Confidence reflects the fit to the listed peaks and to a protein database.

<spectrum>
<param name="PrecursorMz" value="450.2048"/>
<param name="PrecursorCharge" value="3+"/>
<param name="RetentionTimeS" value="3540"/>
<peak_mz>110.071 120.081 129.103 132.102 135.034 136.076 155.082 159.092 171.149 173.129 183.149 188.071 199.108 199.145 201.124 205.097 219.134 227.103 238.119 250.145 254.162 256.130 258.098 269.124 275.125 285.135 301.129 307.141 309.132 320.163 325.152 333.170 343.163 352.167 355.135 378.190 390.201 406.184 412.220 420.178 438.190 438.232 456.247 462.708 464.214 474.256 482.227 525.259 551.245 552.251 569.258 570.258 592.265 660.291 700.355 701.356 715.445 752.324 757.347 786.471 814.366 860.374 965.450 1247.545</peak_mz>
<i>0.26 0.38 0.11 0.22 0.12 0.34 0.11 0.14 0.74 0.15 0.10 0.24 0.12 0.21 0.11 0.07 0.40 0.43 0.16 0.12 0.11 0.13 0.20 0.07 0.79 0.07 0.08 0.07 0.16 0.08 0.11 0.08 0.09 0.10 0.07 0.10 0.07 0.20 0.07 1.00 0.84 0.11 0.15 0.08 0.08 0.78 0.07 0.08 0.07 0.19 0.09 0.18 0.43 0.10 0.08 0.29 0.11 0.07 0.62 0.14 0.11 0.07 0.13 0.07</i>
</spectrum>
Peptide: HHYPGPGNHFW
ID confidence: 99%
Calculated mass: 1347.5897 Da; Explained intensity: 43%; Bonds covered: 7 of 10; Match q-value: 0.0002; Source protein: G/T mismatch-specific thymine DNA glycosylase (TDG, Q13569); Species: Homo sapiens; Precursor neutral mass: 1347.593 Da
Annotated peaks:
205.097 → y1
352.167 → y2
660.291 → y5
757.347 → y6
814.366 → y7
275.125 → b2
438.190 → b3
592.265 → b5
420.178 → b3-H2O
269.124 → int. PGN
309.132 → int. GNH
406.184 → int. PGNH
110.071 → Imm-H
120.081 → Imm-F
136.076 → Imm-Y
159.092 → Imm-W

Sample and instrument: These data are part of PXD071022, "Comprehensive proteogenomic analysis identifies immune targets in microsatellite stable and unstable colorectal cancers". Biological source: Homo sapiens. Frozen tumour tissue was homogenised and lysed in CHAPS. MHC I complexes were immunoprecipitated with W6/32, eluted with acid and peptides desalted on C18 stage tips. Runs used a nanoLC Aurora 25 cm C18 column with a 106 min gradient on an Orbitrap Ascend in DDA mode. Experimental condition: material: primary tumor tissue (colon); clinical group: colorectal adenocarcinoma; extract: HLA class I peptides (W6/32 immunoprecipitation). Undigested sample; no protease applied. The measurements were made on Orbitrap Ascend.